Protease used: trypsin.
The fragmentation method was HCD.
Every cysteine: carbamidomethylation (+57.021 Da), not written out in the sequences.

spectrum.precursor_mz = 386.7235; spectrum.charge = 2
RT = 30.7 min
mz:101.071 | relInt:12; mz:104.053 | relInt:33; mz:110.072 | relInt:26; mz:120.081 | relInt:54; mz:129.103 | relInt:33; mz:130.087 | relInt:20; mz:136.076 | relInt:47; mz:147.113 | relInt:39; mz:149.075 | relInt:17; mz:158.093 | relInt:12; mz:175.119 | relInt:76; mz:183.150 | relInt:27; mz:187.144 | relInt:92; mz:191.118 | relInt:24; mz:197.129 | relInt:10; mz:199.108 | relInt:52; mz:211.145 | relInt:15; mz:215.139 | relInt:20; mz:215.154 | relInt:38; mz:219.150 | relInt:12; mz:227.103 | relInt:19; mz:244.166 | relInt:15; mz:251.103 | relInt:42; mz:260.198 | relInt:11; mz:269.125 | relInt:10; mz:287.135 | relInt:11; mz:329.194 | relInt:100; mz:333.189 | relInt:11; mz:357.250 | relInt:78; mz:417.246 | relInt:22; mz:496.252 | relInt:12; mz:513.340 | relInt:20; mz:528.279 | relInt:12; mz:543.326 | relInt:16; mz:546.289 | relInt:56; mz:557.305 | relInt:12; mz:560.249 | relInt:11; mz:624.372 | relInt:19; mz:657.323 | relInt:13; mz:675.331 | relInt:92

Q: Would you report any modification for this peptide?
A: None to report.

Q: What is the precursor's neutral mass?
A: The m/z less the proton mass (1.00728), all multiplied by 2, is 771.432 Da.

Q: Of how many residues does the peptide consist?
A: Peptide length = 7 residues.

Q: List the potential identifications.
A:
  MQGVPLK (0.98)

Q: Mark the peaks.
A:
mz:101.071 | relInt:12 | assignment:Imm-Q; mz:104.053 | relInt:33 | assignment:Imm-M; mz:110.072 | relInt:26 | assignment:unassigned; mz:120.081 | relInt:54 | assignment:unassigned; mz:129.103 | relInt:33 | assignment:y1-H2O; mz:130.087 | relInt:20 | assignment:y1-NH3; mz:136.076 | relInt:47 | assignment:unassigned; mz:147.113 | relInt:39 | assignment:y1; mz:149.075 | relInt:17 | assignment:unassigned; mz:158.093 | relInt:12 | assignment:unassigned; mz:175.119 | relInt:76 | assignment:unassigned; mz:183.150 | relInt:27 | assignment:unassigned; mz:187.144 | relInt:92 | assignment:unassigned; mz:191.118 | relInt:24 | assignment:unassigned; mz:197.129 | relInt:10 | assignment:unassigned; mz:199.108 | relInt:52 | assignment:unassigned; mz:211.145 | relInt:15 | assignment:unassigned; mz:215.139 | relInt:20 | assignment:unassigned; mz:215.154 | relInt:38 | assignment:unassigned; mz:219.150 | relInt:12 | assignment:unassigned; mz:227.103 | relInt:19 | assignment:unassigned; mz:244.166 | relInt:15 | assignment:unassigned; mz:251.103 | relInt:42 | assignment:unassigned; mz:260.198 | relInt:11 | assignment:y2; mz:269.125 | relInt:10 | assignment:unassigned; mz:287.135 | relInt:11 | assignment:unassigned; mz:329.194 | relInt:100 | assignment:unassigned; mz:333.189 | relInt:11 | assignment:unassigned; mz:357.250 | relInt:78 | assignment:y3; mz:417.246 | relInt:22 | assignment:unassigned; mz:496.252 | relInt:12 | assignment:unassigned; mz:513.340 | relInt:20 | assignment:y5; mz:528.279 | relInt:12 | assignment:unassigned; mz:543.326 | relInt:16 | assignment:unassigned; mz:546.289 | relInt:56 | assignment:unassigned; mz:557.305 | relInt:12 | assignment:unassigned; mz:560.249 | relInt:11 | assignment:unassigned; mz:624.372 | relInt:19 | assignment:y6-NH3; mz:657.323 | relInt:13 | assignment:unassigned; mz:675.331 | relInt:92 | assignment:unassigned

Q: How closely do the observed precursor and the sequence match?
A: From the calculated m/z, 386.7229, an error of +1.5 ppm follows.

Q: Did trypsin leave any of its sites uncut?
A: It has none.

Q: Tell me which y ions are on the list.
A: y1, y2, y3 and y5.

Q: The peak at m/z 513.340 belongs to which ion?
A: m/z 513.340 is identified as y5, representing the last 5 residues (GVPLK), charge 1+.